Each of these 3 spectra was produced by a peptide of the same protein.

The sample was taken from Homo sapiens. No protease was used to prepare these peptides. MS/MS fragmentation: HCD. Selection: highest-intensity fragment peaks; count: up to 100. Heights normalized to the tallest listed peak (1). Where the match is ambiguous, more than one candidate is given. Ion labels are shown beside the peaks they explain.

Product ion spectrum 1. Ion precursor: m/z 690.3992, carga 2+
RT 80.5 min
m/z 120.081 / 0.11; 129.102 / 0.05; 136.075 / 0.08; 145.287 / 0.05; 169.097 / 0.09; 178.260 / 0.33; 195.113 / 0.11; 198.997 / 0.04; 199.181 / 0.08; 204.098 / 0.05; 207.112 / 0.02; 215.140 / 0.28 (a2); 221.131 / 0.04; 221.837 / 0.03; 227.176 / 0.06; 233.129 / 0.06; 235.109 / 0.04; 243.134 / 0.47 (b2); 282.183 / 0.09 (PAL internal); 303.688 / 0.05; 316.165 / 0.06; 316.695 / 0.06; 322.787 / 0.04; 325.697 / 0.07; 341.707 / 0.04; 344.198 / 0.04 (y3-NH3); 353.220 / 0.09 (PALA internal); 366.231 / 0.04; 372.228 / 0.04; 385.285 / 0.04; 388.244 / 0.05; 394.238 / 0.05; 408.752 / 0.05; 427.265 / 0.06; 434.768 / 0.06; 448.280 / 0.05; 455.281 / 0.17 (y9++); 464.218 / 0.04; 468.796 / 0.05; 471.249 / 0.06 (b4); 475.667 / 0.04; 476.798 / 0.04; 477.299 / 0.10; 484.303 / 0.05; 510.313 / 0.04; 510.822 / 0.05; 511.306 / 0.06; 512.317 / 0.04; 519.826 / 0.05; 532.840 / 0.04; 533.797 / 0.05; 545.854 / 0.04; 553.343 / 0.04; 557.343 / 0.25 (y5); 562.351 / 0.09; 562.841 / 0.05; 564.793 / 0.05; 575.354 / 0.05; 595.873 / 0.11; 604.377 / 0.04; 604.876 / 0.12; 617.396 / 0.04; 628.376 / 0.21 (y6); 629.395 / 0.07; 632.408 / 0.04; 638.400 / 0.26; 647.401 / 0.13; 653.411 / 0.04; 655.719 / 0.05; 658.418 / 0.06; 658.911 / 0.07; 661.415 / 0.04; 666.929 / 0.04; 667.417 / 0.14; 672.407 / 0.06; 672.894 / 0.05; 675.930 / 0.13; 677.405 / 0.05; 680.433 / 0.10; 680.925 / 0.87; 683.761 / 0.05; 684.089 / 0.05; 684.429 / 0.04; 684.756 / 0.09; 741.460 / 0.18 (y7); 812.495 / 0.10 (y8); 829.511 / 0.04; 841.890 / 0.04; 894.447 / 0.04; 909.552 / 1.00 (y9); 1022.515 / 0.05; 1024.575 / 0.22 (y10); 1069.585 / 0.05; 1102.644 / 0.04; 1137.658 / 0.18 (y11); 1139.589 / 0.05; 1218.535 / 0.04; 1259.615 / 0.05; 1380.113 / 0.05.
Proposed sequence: LELDPALAPVVSR
Confidence: confident

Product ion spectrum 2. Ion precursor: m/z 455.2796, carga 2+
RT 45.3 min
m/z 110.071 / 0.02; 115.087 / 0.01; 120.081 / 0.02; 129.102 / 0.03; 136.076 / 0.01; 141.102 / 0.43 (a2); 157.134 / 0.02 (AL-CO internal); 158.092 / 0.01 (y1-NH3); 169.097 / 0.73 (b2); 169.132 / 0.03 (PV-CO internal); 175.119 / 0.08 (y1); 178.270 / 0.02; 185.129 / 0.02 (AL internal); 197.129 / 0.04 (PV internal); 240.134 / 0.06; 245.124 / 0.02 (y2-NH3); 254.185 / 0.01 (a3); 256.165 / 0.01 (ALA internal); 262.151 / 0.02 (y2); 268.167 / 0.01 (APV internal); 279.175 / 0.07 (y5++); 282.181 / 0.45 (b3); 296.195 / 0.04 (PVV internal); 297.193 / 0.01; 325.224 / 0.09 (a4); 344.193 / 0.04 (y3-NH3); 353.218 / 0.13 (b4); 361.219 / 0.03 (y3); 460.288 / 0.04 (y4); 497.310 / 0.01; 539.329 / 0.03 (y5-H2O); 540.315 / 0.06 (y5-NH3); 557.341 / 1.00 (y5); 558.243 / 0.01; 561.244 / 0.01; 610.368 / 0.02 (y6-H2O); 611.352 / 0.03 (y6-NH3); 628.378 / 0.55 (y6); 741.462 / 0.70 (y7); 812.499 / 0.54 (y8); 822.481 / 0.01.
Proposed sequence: PALAPVVSR
Confidence: confident

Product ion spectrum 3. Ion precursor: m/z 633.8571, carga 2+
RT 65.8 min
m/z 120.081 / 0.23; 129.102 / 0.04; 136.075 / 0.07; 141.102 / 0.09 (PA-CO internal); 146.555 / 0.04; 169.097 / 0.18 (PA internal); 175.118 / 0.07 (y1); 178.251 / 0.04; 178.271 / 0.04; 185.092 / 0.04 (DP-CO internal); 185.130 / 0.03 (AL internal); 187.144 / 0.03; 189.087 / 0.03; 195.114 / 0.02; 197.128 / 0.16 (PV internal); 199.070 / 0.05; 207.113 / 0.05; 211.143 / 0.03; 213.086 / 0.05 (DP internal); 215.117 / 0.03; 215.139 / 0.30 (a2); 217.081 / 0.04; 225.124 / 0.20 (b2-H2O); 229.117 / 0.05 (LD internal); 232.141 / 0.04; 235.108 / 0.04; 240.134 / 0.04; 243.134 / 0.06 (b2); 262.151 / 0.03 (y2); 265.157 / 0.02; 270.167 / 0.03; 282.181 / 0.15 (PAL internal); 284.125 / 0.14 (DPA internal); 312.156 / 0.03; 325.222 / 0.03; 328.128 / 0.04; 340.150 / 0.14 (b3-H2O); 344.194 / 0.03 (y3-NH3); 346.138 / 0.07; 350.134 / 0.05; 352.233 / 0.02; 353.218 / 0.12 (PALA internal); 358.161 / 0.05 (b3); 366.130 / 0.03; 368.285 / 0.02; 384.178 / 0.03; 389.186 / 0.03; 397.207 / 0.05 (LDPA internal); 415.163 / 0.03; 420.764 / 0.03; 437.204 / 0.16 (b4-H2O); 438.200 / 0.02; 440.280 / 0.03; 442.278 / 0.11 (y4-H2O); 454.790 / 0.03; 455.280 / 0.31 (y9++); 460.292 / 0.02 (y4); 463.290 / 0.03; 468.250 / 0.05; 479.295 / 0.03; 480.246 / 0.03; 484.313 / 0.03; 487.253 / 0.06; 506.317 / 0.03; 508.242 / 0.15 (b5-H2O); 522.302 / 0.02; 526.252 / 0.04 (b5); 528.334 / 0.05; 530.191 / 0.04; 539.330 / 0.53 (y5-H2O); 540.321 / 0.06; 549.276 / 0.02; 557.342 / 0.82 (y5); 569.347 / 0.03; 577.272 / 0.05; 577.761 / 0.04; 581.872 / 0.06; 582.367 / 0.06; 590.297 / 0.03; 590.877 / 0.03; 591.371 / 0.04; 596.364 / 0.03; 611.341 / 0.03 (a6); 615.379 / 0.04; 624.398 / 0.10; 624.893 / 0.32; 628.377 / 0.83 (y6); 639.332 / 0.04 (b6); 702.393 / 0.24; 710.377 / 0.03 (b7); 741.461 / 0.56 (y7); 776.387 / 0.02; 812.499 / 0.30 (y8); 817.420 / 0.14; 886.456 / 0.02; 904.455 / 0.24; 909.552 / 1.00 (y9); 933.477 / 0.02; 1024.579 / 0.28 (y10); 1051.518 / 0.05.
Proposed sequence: ELDPALAPVVSR
Confidence: confident
Another precursor seems to contribute: ESFSDYPPLGR, 2+, precursor 634.30. Ions: 217.08 = b2, 232.14 = y2, 702.39 = y6, 817.42 = y7, 904.46 = y8, 1051.52 = y9

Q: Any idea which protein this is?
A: AH receptor-interacting protein (AIP, O00170).

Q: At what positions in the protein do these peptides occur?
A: LELDPALAPVVSR (292-304), ELDPALAPVVSR (293-304), PALAPVVSR (296-304).

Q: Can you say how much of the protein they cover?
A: The covered part amounts to 13 of 330 residues (4%).